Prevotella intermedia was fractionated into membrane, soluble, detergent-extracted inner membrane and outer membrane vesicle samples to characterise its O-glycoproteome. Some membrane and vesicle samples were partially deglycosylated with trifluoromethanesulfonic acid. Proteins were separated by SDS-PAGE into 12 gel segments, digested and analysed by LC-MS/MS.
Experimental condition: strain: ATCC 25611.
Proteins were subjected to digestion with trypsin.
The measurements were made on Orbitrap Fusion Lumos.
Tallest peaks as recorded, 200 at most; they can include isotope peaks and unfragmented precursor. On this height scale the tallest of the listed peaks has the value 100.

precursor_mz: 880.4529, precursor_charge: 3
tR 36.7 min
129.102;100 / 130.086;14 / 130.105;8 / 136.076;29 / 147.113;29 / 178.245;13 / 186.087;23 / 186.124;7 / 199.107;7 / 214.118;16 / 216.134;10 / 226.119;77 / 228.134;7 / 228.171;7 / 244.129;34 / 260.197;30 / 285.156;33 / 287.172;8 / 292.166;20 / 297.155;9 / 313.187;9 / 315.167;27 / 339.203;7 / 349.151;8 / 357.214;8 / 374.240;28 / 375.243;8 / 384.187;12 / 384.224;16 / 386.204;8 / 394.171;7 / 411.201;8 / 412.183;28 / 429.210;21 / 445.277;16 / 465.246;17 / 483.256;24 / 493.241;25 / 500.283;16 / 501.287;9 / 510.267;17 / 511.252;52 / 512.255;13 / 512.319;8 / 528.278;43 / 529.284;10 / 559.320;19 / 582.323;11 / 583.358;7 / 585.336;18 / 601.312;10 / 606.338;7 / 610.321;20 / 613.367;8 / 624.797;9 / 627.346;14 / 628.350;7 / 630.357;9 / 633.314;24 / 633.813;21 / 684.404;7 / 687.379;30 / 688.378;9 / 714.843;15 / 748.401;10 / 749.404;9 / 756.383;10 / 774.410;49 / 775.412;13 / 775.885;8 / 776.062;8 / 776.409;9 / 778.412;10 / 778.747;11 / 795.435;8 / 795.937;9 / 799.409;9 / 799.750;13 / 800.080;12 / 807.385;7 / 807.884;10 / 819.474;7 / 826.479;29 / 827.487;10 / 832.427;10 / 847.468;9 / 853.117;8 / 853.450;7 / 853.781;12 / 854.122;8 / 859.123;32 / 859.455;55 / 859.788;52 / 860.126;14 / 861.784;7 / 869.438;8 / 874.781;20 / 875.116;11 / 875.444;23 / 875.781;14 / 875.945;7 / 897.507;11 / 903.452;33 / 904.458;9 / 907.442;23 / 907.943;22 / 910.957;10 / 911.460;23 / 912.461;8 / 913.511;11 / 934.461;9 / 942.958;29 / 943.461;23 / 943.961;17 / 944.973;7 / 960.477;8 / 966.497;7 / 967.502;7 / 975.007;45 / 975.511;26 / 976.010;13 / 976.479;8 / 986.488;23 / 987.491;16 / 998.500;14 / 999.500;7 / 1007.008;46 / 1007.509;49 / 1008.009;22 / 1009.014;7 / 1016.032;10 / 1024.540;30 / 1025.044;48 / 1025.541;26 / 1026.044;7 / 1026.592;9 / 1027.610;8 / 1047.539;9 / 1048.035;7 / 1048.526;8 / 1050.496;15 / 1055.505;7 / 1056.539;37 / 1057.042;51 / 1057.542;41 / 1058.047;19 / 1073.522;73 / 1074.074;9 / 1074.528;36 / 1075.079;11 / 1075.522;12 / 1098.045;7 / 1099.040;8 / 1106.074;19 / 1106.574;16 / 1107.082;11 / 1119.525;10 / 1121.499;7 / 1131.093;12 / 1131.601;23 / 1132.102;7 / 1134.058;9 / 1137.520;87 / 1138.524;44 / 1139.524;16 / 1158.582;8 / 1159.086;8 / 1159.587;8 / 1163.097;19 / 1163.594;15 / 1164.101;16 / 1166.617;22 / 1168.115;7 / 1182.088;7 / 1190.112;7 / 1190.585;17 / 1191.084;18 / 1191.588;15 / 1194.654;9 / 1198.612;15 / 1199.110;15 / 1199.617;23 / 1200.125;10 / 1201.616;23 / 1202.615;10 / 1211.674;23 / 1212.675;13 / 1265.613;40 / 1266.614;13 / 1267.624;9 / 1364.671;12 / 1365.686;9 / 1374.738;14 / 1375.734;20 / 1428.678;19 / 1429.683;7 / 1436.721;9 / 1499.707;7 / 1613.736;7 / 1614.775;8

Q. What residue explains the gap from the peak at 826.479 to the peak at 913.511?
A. The residue matching the gap of 87.032 is serine (S), residue mass 87.032.

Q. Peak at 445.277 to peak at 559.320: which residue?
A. Gap of 114.043 observed, consistent with residue mass 114.043 for asparagine (N).

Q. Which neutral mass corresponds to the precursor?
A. In daltons, 2638.337, from (m/z − 1.00728) × 3.

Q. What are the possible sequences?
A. GSVANVVKASLNAYKSM(+15.99)ESGANANLK [99%]

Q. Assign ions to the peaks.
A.
- y1-18, 129.102
- y1-17, 130.086
- y1-18 isotope, 130.105
- immonium Y, 136.076
- y1, 147.113
- AN internal, 186.087
- NV-28 internal, 186.124
- NV internal, 214.118
- a3, 216.134
- b3-18, 226.119
- LN internal, 228.134
- VK internal, 228.171
- b3, 244.129
- y2, 260.197
- VAN internal, 285.156
- a4, 287.172
- YK internal, 292.166
- b4-18, 297.155
- NVV internal, 313.187
- b4, 315.167
- NAY internal, 349.151
- y3-17, 357.214
- y3, 374.240
- y3 isotope, 375.243
- VANV internal, 384.224
- ASLN internal, 386.204
- b5-18, 411.201
- b5-17, 412.183
- b5, 429.210
- y4, 445.277
- a6, 500.283
- a6 isotope, 501.287
- b6-18, 510.267
- b6-17, 511.252
- b6-17 isotope, 512.255
- b6, 528.278
- b6 isotope, 529.284
- y5, 559.320
- y12-64^2, 601.312
- b13^2, 606.338
- b7-17, 610.321
- y12-17^2, 624.797
- b7, 627.346
- b7 isotope, 628.350
- y6, 630.357
- y12^2, 633.314
- y12^2 isotope, 633.813
- y7, 687.379
- y7 isotope, 688.378
- y13^2, 714.843
- y8, 774.410
- y8 isotope, 775.412
- y8 2nd isotope, 776.409
- b16^2, 795.435
- b16^2 isotope, 795.937
- y23^3, 799.409
- y23^3 isotope, 799.750
- y23^3 2nd isotope, 800.080
- y15^2, 807.385
- y15^2 isotope, 807.884
- b9, 826.479
- b9 isotope, 827.487
- p-64^3, 859.123
- p-64^3 isotope, 859.455
- p-64^3 2nd isotope, 859.788
- p-64^3 3rd isotope, 860.126
- p-17^3, 874.781
- p-17^3 isotope, 875.116
- y17-64^2, 875.444
- y17-64^2 isotope, 875.945
- y9, 903.452
- y9 isotope, 904.458
- y17^2, 907.442
- y17^2 isotope, 907.943
- y18-64^2, 910.957
- b10, 913.511
- y18^2, 942.958
- y18^2 isotope, 943.461
- y18^2 2nd isotope, 943.961
- y19-64^2, 975.007
- y19-64^2 isotope, 975.511
- y19-64^2 2nd isotope, 976.010
- y10-64, 986.488
- y10-64 isotope, 987.491
- y19-17^2, 998.500
- y19^2, 1007.008
- y19^2 isotope, 1007.509
- y19^2 2nd isotope, 1008.009
- y20-64^2, 1024.540
- y20-64^2 isotope, 1025.044
- y20-64^2 2nd isotope, 1025.541
- y20-64^2 3rd isotope, 1026.044
- b11, 1026.592
- y20-18^2, 1047.539
- y20-18^2 isotope, 1048.035
- y10, 1050.496
- y20^2, 1056.539
- y20^2 isotope, 1057.042
- y20^2 2nd isotope, 1057.542
- y20^2 3rd isotope, 1058.047
- y11-64, 1073.522
- y21-64^2, 1074.074
- y11-64 isotope, 1074.528
- b22^2, 1098.045
- y21^2, 1106.074
- y21^2 isotope, 1106.574
- y21^2 2nd isotope, 1107.082
- y22-64^2, 1131.093
- y22-64^2 isotope, 1131.601
- y22-64^2 2nd isotope, 1132.102
- y11, 1137.520
- y11 isotope, 1138.524
- y11 2nd isotope, 1139.524
- y22^2, 1163.097
- y22^2 isotope, 1163.594
- y22^2 2nd isotope, 1164.101
- y23-64^2, 1166.617
- y23-17^2, 1190.112
- b24^2, 1190.585
- b24^2 isotope, 1191.084
- b24^2 2nd isotope, 1191.588
- b13-17, 1194.654
- y23^2, 1198.612
- y23^2 isotope, 1199.110
- y23^2 2nd isotope, 1199.617
- y23^2 3rd isotope, 1200.125
- y12-64, 1201.616
- y12-64 isotope, 1202.615
- b13, 1211.674
- b13 isotope, 1212.675
- y12, 1265.613
- y12 isotope, 1266.614
- y12 2nd isotope, 1267.624
- b14, 1374.738
- b14 isotope, 1375.734
- y13, 1428.678
- y13 isotope, 1429.683
- y14, 1499.707